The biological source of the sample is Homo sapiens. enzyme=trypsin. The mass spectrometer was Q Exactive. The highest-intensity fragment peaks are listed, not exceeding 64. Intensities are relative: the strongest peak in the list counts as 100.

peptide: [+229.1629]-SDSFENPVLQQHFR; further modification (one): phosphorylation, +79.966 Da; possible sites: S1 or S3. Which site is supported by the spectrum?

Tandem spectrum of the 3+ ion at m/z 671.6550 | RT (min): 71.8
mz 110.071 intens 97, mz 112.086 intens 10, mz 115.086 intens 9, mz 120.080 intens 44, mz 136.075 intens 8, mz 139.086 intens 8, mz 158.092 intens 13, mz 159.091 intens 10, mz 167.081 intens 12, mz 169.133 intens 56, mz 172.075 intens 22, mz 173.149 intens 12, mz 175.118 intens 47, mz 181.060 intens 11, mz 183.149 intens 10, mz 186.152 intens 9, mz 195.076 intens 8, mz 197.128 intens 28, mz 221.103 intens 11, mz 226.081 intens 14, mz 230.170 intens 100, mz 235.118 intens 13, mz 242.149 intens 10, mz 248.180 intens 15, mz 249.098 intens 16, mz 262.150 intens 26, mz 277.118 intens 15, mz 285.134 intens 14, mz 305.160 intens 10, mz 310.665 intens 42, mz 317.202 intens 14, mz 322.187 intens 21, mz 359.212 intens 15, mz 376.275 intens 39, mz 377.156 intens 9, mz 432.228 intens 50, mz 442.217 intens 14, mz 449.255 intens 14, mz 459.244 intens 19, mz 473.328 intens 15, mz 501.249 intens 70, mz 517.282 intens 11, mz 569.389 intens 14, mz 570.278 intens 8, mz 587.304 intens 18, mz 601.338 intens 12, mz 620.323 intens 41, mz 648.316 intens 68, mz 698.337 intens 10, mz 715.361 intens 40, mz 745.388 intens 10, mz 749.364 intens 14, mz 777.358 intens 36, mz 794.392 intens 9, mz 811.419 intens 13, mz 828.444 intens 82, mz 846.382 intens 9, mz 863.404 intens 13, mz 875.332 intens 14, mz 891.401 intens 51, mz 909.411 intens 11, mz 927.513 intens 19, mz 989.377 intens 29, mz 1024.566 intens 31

S3, not S1, is consistent with b1 at 317.202 and b2 at 432.228. The modified residue is S3: [+229.1629]-SDS[+79.9663]FENPVLQQHFR.

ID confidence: 99%
Annotated peaks: 175.118 y1 | 322.187 y2 | 459.244 y3 | 587.304 y4 | 715.361 y5 | 828.444 y6 | 927.513 y7 | 1024.566 y8 | 317.202 b1 | 432.228 b2 | 875.332 b5 | 989.377 b6 | 846.382 b12^2 | 158.092 y1-17 | 305.160 y2-17 | 442.217 y3-17 | 570.278 y4-17 | 698.337 y5-17 | 811.419 y6-17 | 501.249 b3-98 | 648.316 b4-98 | 777.358 b5-98 | 891.401 b6-98 | 169.133 PV-28 internal | 197.128 PV internal | 242.149 LQ internal | 277.118 FE internal | 285.134 HF internal | 110.071 imm(H) | 112.086 imm(R-17) | 120.080 imm(F) | 230.170 tag ion